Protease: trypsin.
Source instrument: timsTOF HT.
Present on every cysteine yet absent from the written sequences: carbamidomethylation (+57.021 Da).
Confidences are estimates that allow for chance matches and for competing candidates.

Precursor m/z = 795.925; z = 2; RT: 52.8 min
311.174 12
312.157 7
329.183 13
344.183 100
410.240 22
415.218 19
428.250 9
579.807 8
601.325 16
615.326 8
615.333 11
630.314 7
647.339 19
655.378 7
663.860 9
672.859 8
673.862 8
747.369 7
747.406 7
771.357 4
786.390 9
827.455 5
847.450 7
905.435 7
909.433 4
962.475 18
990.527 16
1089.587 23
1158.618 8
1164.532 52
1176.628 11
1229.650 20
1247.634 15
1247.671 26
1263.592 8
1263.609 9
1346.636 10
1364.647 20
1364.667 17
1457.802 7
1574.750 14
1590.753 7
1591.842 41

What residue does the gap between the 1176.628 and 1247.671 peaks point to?
Gap: 71.043 | Match: alanine (A) | Residue mass: 71.037

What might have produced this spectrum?
LTKPAGSTAYVSAPID, 0.99

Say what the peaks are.
mz,ion
344.18,y3
415.22,y4
579.81,b12-H2O(2+)
601.33,y6
615.33,b13-H2O(2+)
655.38,b7
663.86,b14-H2O(2+)
672.86,b14(2+)
827.46,b9
990.53,b10
1089.59,b11
1158.62,b12-H2O
1176.63,b12
1229.65,b13-H2O
1247.67,b13
1457.80,b15

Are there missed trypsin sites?
None.

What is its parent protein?
Uncharacterized protein (A0A6M4B741, Pseudomonas phage), residues 247 to 262.

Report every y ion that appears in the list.
y3, y4 and y6.

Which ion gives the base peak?
The peak at m/z 344.183 is assigned to y3, which represents the last 3 residues (PID), charge 1+.